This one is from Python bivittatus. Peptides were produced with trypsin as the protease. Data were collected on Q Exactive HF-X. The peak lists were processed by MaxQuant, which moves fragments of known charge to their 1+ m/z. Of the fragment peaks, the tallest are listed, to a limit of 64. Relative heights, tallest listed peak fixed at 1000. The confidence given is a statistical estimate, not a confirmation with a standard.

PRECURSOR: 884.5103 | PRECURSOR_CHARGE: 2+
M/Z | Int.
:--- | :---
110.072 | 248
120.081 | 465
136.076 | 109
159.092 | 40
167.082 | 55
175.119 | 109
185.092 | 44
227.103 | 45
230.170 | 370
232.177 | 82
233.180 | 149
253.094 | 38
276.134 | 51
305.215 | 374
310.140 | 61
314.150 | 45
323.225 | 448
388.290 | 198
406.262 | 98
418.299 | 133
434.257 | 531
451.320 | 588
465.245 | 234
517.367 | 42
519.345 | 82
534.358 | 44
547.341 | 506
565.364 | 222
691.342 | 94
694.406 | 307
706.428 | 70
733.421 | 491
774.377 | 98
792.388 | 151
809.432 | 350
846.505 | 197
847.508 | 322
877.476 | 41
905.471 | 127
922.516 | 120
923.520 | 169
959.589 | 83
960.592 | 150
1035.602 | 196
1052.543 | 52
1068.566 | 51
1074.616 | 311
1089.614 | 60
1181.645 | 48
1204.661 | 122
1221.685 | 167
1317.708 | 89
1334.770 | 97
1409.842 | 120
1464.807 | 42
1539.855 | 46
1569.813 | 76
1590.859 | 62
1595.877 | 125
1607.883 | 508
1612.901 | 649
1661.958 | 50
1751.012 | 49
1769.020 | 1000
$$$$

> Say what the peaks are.
imm(W) 159.092, whole tag 305.215, a1 406.262, b1 434.257, y1 451.320, a2 519.345, b2 547.341, y2 565.364, y3 694.406, b3 733.421, y4 809.432, b4 846.505, y5 922.516, b5 959.589, y6 1035.602, b6 1074.616, y7-17 1204.661, y7 1221.685, b8 1317.708, y8 1334.770

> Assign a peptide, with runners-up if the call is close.
[+304.2071]-ELWLIDENK[+304.2071]
Probability correct: 99%
Runners-up: n/a